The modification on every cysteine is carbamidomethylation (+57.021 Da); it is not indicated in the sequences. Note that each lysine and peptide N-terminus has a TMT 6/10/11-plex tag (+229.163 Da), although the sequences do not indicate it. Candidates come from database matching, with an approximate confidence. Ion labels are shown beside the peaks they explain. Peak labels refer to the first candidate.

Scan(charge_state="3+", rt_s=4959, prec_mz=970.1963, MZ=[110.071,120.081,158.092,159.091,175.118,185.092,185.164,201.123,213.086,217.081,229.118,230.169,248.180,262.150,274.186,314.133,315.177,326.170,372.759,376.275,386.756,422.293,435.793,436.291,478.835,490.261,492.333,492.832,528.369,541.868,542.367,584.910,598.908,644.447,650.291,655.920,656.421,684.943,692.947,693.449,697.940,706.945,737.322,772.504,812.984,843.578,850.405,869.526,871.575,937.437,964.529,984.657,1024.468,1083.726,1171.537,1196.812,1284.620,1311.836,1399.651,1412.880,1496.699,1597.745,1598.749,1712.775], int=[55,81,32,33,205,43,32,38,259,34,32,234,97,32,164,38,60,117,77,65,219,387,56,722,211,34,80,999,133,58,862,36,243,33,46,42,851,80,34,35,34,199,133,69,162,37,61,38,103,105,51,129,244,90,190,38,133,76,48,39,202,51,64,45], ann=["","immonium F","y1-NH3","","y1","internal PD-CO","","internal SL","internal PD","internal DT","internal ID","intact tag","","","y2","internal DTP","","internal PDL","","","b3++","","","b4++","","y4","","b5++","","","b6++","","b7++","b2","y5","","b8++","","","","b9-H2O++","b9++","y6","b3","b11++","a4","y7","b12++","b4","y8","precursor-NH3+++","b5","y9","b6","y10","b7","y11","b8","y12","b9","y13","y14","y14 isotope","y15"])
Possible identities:
- GKQVIVIDTPDLFSSLSCSEVR | 99%
Modified residues: only the fixed ones
Error: -3.8 ppm
Share of listed intensity explained: 83%
Bond coverage: 19 of 21
Species: Mus musculus
Order taken from the database: G1-K2, S19-E20

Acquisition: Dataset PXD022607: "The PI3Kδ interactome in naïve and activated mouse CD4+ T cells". The specimen is from Mus musculus. Sample details: material: CD4+ T cell blasts; extract: streptavidin affinity purification; mixed: p110δ-AviTag vs control pull-down, unstimulated vs TCR-stimulated. Digestion: trypsin. MS instrument: Q Exactive Plus | fragmentation: HCD.